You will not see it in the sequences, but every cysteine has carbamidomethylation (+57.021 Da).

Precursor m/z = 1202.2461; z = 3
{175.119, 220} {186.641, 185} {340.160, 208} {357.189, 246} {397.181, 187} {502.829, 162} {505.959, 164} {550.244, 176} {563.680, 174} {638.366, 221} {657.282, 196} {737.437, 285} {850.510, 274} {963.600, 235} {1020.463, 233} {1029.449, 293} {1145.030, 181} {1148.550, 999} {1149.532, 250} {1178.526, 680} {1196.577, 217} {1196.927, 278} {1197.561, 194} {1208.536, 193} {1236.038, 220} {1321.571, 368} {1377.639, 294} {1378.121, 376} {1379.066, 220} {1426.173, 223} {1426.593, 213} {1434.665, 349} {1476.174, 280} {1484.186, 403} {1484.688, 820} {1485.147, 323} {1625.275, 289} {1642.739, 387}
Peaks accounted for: 175.119 -> y1+, 550.244 -> y4+, 1148.550 -> y11+, 1377.639 -> y13+, 1642.739 -> y15+, 1029.449 -> y18++, 1178.526 -> y21++, 1236.038 -> y22++, 1321.571 -> y24++, 1378.121 -> y25++, 1434.665 -> y26++, 1484.186 -> y27++, 357.189 -> b3+, 638.366 -> b6+, 737.437 -> b7+, 850.510 -> b8+, 963.600 -> b9+, 1426.173 -> y26-NH3++, 340.160 -> b3-NH3+, 1196.577 -> p-NH3+++, 397.181 -> int. NNPA, 1484.688 -> y27++ iso1
Sequence: KNNPAIVIIGNN[+0.9840]GQIHYDHQNDGASQALASCQR
Conf.: fairly high, 90%
Molecular formula: C150H238N50O52S | Calculated mass: 3603.7237 Da | Precursor error: -2.0 ppm | Species: Homo sapiens

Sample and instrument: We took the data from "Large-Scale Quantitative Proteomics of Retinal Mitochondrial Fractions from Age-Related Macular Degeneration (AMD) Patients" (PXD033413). Biological source: Homo sapiens. The sample: material: retinal pigment epithelium, organelle-enriched fraction; clinical group: early AMD (Minnesota Grading System stage 2). The enzyme used for digestion was trypsin. The instrument was Orbitrap Fusion Lumos.